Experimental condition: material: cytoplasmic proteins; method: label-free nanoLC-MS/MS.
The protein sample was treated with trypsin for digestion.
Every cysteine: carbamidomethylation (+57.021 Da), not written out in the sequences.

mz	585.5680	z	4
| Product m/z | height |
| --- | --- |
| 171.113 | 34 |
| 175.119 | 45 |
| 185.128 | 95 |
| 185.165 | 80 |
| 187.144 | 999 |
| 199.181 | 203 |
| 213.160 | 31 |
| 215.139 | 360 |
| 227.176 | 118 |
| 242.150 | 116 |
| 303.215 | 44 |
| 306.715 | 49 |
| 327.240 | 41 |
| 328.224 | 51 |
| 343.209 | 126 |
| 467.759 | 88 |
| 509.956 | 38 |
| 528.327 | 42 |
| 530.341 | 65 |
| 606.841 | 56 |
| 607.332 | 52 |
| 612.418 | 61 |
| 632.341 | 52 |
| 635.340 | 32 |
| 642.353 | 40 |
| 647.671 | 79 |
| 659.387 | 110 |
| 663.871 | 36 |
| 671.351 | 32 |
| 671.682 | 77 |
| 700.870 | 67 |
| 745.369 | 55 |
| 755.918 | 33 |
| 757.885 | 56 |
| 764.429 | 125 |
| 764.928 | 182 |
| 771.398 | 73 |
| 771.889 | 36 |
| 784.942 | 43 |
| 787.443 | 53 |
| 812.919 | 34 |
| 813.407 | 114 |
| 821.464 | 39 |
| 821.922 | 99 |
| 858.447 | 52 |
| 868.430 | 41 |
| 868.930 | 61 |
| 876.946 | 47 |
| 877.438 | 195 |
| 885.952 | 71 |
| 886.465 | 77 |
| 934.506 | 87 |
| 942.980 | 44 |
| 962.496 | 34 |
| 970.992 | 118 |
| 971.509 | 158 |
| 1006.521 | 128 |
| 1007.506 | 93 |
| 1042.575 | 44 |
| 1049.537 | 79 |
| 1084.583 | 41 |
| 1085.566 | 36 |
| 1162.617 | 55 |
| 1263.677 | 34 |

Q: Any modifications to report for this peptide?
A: Negative.

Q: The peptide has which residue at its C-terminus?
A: K = lysine.

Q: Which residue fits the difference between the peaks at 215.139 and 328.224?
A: Measured gap 113.085 versus residue mass 113.084: a match to leucine or isoleucine (L/I).

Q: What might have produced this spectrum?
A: TLLAGLQQNHTLDFQEQVRK, probability 0.99

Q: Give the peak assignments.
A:
  171.113 internal GL
  185.128 internal LA
  187.144 a2
  199.181 internal LL-CO
  215.139 b2
  227.176 internal LL
  242.150 internal LQ
  303.215 y2
  328.224 b3
  467.759 y7^2
  530.341 y4
  632.341 y10^2
  642.353 y5-NH3
  647.671 y16^3
  659.387 y5
  671.351 y17^3
  700.870 y11^2
  757.885 y12^2
  787.443 y6
  812.919 y13-H2O^2
  813.407 y13-NH3^2
  821.922 y13^2
  876.946 y14-H2O^2
  877.438 y14-NH3^2
  885.952 y14^2
  934.506 y7
  962.496 y16-NH3^2
  970.992 y16^2
  1006.521 y17^2
  1049.537 y8
  1162.617 y9
  1263.677 y10